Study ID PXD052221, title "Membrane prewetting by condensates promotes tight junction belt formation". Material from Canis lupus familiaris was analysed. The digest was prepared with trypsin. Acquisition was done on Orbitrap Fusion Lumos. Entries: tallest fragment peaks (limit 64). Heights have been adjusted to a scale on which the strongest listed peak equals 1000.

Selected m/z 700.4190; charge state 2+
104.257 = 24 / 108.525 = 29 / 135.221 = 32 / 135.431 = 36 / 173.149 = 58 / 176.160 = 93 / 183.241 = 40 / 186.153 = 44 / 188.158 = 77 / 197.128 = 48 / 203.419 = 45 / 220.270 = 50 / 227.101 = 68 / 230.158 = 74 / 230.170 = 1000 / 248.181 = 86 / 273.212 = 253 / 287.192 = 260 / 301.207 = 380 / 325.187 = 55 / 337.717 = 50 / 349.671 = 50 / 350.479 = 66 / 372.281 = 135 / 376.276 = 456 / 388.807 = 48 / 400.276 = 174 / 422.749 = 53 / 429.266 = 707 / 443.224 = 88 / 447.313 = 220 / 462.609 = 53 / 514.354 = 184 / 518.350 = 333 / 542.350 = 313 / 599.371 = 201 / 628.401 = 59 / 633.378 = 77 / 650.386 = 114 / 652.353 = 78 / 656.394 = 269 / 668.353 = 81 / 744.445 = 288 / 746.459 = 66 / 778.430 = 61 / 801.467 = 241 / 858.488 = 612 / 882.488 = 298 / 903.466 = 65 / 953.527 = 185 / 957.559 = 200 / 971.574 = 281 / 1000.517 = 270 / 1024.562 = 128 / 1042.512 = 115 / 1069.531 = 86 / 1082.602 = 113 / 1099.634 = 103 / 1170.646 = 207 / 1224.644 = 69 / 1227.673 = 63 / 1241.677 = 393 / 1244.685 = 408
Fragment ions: nothing assigned
Candidate peptides: no peptide assigned
Precursor neutral mass: 1398.823 Da